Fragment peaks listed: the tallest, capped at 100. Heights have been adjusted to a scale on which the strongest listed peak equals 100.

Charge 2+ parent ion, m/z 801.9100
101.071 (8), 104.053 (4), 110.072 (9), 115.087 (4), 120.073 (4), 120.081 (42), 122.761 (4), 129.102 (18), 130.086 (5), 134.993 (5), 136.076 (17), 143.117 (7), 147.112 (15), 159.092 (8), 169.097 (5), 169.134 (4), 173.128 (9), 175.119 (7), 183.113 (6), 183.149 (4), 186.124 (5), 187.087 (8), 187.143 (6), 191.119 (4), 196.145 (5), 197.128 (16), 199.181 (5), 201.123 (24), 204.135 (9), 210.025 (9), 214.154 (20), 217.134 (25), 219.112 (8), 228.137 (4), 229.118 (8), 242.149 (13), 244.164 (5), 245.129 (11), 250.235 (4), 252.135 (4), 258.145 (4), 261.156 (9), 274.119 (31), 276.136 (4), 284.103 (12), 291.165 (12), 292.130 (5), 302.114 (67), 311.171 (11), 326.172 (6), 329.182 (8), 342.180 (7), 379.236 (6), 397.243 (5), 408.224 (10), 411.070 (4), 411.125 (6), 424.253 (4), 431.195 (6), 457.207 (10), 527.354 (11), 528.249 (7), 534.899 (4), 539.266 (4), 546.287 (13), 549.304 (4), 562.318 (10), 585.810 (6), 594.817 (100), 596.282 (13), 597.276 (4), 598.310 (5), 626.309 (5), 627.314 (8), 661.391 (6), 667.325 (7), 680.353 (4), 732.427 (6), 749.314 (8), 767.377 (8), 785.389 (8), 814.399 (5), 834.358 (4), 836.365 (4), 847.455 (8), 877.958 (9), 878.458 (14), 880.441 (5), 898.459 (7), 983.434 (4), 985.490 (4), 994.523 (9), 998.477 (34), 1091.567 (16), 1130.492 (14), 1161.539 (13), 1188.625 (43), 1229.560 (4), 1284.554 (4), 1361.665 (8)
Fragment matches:
imm(F)	120.081
y(1)-H2O	129.102
y(1)-NH3	130.086
y(1)	147.112
imm(W)	159.092
y(2)-H2O	186.124
y(2)	204.135
internal VGT	258.145
a(2)	274.119
b(2)-H2O	284.103
y(3)	291.165
b(2)	302.114
internal AVGT	329.182
internal PPF	342.180
internal PFDA	431.195
internal PPFD	457.207
internal PPFDA	528.249
y(11)^2	546.287
y(6)	562.318
y(12)-H2O^2	585.810
y(12)^2	594.817
internal PPFDAV	627.314
y(7)	661.391
y(8)	732.427
y(9)	847.455
y(10)	994.523
y(11)	1091.567
y(12)	1188.625
Putative peptide: DWIPPFDAVGTISGK
Confidence: near certain, 99%
Competing matches: -
Modifications: none; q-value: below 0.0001; Precursor neutral mass: 1601.805 Da

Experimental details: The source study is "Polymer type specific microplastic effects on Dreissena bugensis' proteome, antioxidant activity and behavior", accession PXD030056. The biological source of the sample is Dreissena rostriformis bugensis. Sample details: material: digestive gland. Digestion protease: trypsin. The experiment used Q Exactive HF-X as its mass spectrometer.